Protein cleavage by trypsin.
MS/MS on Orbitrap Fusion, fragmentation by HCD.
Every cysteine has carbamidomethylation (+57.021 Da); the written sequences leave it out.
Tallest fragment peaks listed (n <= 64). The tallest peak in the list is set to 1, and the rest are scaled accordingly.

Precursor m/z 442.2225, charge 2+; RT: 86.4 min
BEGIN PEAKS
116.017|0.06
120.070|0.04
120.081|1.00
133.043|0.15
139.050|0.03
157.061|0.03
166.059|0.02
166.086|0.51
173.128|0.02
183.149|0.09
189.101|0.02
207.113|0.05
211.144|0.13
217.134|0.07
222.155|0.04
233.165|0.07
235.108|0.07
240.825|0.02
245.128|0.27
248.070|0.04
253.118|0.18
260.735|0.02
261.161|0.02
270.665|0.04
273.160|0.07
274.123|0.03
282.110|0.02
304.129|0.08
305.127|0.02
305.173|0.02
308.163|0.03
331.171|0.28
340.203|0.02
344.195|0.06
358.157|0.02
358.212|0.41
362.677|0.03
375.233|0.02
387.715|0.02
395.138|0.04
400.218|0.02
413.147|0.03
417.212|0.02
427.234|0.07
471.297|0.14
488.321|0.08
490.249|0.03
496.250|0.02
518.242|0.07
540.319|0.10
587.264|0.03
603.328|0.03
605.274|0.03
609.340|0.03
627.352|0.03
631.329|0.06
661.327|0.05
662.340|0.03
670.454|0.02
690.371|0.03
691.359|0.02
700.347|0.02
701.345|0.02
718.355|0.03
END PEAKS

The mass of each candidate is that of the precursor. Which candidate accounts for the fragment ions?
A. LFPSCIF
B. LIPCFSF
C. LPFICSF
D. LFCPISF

Candidate C.

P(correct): 95%
Peaks accounted for: 166.086 (y1+), 253.118 (y2+), 413.147 (y3+), 211.144 (b2+), 358.212 (b3+), 471.297 (b4+), 631.329 (b5+), 718.355 (b6+), 235.108 (y2-H2O+), 395.138 (y3-H2O+), 340.203 (b3-H2O+), 700.347 (b6-H2O+), 183.149 (a2+), 603.328 (a5+), 217.134 (internal PF-CO), 233.165 (internal FI-CO), 245.128 (internal PF), 248.070 (internal CS), 261.161 (internal FI), 274.123 (internal IC), 518.242 (internal PFIC), 605.274 (internal PFICS), 120.081 (immonium F), 133.043 (immonium C(cam))